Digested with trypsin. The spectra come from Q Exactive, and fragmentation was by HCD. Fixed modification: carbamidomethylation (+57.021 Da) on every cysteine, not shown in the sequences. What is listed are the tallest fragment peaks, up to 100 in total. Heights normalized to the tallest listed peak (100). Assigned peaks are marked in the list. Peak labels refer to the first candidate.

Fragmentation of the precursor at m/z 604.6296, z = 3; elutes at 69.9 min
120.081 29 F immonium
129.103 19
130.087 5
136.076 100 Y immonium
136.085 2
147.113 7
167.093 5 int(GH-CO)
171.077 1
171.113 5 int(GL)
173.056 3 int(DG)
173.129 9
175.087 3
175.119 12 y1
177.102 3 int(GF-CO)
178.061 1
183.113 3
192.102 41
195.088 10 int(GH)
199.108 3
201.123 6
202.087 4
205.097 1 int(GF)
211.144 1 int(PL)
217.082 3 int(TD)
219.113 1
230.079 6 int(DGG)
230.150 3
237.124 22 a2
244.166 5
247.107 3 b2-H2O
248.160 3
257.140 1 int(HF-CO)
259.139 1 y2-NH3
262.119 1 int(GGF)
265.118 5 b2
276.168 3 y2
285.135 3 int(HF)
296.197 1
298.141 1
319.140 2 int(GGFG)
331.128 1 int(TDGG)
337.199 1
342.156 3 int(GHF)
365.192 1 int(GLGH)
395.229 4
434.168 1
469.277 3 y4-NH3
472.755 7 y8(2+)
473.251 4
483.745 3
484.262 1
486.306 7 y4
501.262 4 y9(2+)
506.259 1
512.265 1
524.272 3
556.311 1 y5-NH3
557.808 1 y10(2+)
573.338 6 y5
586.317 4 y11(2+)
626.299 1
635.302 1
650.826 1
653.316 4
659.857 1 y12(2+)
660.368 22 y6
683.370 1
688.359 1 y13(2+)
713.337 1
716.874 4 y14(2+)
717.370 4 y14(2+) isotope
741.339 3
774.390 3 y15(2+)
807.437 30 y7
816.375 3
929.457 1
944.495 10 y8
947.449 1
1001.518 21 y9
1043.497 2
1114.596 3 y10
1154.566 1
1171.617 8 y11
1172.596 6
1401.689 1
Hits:
- YTDGGFGLGHFSSPLTR [firm]
Mods: none
Elemental formula: C82H118N22O25
Monoisotopic mass: 1810.8638 Da
Precursor error: +1.7 ppm
Explained intensity: 69%
Cleavages seen: 14 of 16
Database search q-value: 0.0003